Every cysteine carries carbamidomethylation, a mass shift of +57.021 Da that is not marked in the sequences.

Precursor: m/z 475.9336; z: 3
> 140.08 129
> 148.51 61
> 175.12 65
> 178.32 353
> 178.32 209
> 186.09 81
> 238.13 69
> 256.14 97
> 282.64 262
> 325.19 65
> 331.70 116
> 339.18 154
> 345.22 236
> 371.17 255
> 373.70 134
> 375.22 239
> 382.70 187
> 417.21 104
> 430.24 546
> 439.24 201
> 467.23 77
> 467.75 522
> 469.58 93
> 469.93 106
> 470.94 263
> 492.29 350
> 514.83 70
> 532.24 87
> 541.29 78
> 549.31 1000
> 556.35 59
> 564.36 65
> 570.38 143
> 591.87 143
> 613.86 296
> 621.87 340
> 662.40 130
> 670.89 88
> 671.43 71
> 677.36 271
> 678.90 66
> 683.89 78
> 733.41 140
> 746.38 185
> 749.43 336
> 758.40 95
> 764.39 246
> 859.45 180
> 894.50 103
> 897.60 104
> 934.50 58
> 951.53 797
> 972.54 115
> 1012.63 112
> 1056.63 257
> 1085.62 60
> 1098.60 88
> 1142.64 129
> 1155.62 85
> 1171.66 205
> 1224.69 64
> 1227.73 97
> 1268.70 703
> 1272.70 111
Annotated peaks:
y1 +R	175.12
y3 +GI	345.22
y4 +F	492.29
y5 +G	549.31
y6 +I	662.40
y6(2+)	331.70
y7 +S	749.43
y7(2+)	375.22
z7	733.41
z10 +LPI	1056.63
z11 +D	1171.66
z12 +T	1272.70
b4	467.23
b5(2+) +P	282.64
b6 +I	677.36
b6(2+)	339.18
b7 +S	764.39
b7(2+)	382.70
b8(2+) +I	439.24
b9 +G	934.50
b9(2+)	467.75
b10(2+) +F	541.29
c2 +HT	256.14
c3 +D	371.17
c3(2+)	186.09
c8	894.50
c9 +G	951.53
c10 +F	1098.60
c11 +G	1155.62
c12 +I	1268.70
b7-H2O	746.38
b7-H2O(2+)	373.70
b8-H2O(2+)	430.24
prec-H2O(3+)	469.93
Leading candidate: HTDLPISIGFGIR - 99%
PTMs: none
Calculated monoisotopic mass: 1424.7776 Da
Mass error: +1.0 ppm
Cleavages seen: 12 of 12
Precursor neutral mass: 1424.779 Da
Order not shown by the fragments: none

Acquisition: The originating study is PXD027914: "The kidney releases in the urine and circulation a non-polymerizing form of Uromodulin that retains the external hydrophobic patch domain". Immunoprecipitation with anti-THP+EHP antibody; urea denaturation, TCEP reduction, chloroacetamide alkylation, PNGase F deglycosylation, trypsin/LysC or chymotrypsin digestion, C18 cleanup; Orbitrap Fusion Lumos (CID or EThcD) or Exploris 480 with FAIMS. Recorded for this sample: organism: Homo sapiens; method: Orbitrap Fusion Lumos, trypsin digest, EThcD. Proteolysis was carried out with trypsin. MS2 fragmentation method: EThcD.